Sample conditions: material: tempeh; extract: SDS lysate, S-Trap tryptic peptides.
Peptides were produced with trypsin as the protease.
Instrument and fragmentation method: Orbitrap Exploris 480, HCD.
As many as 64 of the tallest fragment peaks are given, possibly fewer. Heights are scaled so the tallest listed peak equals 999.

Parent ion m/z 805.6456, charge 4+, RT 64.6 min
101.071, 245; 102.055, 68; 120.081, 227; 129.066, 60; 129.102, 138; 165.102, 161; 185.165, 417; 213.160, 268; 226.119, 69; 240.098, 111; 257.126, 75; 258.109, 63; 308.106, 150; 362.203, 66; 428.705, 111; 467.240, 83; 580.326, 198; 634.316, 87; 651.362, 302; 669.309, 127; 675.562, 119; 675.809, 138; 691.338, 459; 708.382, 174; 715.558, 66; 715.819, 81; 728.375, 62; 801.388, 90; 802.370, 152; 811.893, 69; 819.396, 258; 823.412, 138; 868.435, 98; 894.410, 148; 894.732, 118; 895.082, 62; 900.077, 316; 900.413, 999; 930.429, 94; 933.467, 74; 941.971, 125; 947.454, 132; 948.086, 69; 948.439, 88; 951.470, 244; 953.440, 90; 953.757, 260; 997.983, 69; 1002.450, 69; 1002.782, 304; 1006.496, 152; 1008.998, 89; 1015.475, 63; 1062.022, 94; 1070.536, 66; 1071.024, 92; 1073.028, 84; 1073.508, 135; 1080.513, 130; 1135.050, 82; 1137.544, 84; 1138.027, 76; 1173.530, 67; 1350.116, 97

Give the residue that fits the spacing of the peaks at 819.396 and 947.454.
They sit 128.058 apart, and that matches glutamine (Q) (residue mass 128.059).

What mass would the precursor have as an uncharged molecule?
Evaluating 4 × (m/z − 1.00728) gives 3218.553 Da.

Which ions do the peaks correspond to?
- 362.203: y3 +SQK
- 634.316: y6 +GSQ
- 691.338: y7 +G
- 819.396: y8 +Q
- 947.454: y9 +Q
- 811.893: y14^2
- 868.435: y15^2 +L
- 941.971: y16^2 +F
- 1006.496: y17^2 +E
- 1070.536: y18^2 +Q
- 1135.050: y19^2 +E
- 467.240: b3 +RFY
- 580.326: b4 +L
- 651.362: b5 +A
- 708.382: b6 +G
- 823.412: b7 +N(deam)
- 951.470: b8 +Q
- 1080.513: b9 +E
- 669.309: b11^2 +QE
- 1008.998: b16^2
- 1073.028: b17^2 +Q
- 129.102: y1-H2O
- 802.370: y8-NH3
- 930.429: y9-NH3
- 997.983: y17-NH3^2
- 1062.022: y18-NH3^2
- 933.467: b8-H2O
- 801.388: prec-NH3^4
- 129.066: int. AG
- 240.098: int. QE-H2O
- 257.126: int. QQ
- 258.109: int. QE
- 101.071: Q immonium
- 102.055: E immonium
- 120.081: F immonium

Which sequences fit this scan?
RFYLAGN(deam)QEQEFLKYQQQQQGGSQSQK (confidence 98%)

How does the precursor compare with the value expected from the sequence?
With a calculated m/z of 805.6418, the error comes to +4.7 ppm.

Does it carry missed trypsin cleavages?
Cleavage did not occur after R1 and K14; the total is 2.